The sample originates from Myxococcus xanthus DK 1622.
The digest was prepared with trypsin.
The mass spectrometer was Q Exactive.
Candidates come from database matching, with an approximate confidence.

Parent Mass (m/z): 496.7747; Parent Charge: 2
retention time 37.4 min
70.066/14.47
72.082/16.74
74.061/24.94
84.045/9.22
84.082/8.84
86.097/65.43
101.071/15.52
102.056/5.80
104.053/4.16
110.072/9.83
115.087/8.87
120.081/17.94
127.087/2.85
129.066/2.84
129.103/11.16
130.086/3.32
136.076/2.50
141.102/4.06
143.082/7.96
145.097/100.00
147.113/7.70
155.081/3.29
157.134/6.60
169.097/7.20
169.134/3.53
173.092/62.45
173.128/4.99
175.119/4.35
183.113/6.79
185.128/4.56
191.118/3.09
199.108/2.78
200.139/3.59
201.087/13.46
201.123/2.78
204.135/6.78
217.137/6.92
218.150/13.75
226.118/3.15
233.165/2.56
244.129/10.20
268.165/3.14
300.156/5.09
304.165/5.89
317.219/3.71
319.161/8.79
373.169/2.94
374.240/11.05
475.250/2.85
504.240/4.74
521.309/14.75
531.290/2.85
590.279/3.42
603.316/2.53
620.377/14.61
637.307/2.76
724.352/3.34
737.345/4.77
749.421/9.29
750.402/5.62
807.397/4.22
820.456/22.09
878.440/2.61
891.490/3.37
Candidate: TAAEVFGVAK
Confidence in the match: near certain, 99%
Modifications: none; Formula: C45H73N11O14; Theoretical neutral mass: 991.5338 Da; Precursor mass error: +1.0 ppm; Cleavages seen: 9 of 9; Source protein: DNA polymerase I (polA, Q1D7R1); Location: 717-726; Order taken from the database: none
What each peak is:
72.082 immonium V
74.061 a(1)
84.045 immonium E-H2O
84.082 immonium K-NH3
102.056 immonium E
115.087 internal AA-CO
120.081 immonium F
129.103 y(1)-H2O
130.086 y(1)-NH3
143.082 internal AA
145.097 a(2)
147.113 y(1)
155.081 b(2)-H2O
173.092 b(2)
200.139 y(2)-H2O
201.087 internal AE
201.123 y(2)-NH3
218.150 y(2)
226.118 b(3)-H2O
244.129 b(3)
300.156 internal AEV
304.165 internal VFG
317.219 y(3)
373.169 b(4)
374.240 y(4)
521.309 y(5)
620.377 y(6)
749.421 y(7)
820.456 y(8)
891.490 y(9)